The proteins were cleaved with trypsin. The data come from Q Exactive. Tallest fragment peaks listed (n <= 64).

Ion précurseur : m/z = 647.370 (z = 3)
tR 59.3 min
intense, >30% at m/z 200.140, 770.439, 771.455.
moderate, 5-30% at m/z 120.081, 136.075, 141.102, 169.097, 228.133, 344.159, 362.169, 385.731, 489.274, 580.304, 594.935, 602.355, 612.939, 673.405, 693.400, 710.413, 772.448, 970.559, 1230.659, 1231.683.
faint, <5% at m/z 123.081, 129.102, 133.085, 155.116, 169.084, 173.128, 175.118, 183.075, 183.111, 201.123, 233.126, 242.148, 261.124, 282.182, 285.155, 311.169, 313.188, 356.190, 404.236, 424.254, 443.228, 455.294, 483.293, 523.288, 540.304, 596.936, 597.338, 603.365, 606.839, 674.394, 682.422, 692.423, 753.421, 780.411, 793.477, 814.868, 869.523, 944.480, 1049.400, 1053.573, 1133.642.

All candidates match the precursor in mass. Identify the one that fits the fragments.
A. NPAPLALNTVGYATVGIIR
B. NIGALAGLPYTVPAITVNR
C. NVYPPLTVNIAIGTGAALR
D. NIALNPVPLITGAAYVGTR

B, namely NIGALAGLPYTVPAITVNR.

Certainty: 0.99
Peak annotations:
ion	m/z
immonium Y	136.075
internal-PA-28	141.102
internal-PA	169.097
internal-TV-28	173.128
y1	175.118
internal-TV-18	183.111
a2	200.140
internal-TV	201.123
b2	228.133
internal-PY-28	233.126
internal-IGA	242.148
internal-PY	261.124
internal-PAI	282.182
b3	285.155
internal-GALA	313.188
internal-PYT-18	344.159
b4	356.190
internal-PYT	362.169
y7^2	385.731
y4	489.274
b6-17	523.288
b6	540.304
b7-17	580.304
b7	597.338
y5	602.355
y11-18^2	606.839
y6	673.405
a8	682.422
b8-17	693.400
b8	710.413
y7-17	753.421
y7	770.439
y8	869.523
y9	970.559
b11-18	1053.573
y10	1133.642